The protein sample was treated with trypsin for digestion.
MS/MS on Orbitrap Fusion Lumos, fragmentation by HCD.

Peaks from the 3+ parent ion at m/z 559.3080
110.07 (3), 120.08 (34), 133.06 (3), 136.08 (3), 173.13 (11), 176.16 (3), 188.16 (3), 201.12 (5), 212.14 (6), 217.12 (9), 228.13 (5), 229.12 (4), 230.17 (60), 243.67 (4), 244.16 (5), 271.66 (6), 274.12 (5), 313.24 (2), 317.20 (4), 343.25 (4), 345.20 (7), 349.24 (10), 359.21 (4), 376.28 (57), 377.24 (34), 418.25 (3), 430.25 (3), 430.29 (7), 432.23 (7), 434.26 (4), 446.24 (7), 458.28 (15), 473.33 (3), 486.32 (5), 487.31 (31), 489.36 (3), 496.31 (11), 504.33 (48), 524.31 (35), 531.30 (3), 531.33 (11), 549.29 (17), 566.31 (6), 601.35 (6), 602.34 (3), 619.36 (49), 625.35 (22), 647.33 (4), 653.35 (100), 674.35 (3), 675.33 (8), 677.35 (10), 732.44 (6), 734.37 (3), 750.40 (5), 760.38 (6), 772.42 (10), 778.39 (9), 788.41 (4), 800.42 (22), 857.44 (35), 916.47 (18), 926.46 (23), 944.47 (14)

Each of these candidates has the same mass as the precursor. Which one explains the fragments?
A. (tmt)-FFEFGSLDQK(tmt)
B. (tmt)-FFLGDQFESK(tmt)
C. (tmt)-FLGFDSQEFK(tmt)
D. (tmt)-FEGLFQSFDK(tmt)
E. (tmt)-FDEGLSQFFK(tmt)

It's A: (tmt)-FFEFGSLDQK(tmt).

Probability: 0.99
Fragment assignments: 120.08 (imm F), 173.13 (int(SL-CO)), 201.12 (int(SL)), 229.12 (int(LD)), 230.17 (tag ion), 244.16 (y2-NH3(2+)), 349.24 (a1), 376.28 (y1), 377.24 (b1), 486.32 (y2-H2O), 487.31 (y2-NH3), 496.31 (a2), 504.33 (y2), 524.31 (b2), 601.35 (y3-H2O), 602.34 (y3-NH3), 619.36 (y3), 625.35 (a3), 653.35 (b3), 732.44 (y4), 772.42 (a4), 800.42 (b4), 857.44 (b5), 916.47 (a6), 926.46 (b6-H2O), 944.47 (b6)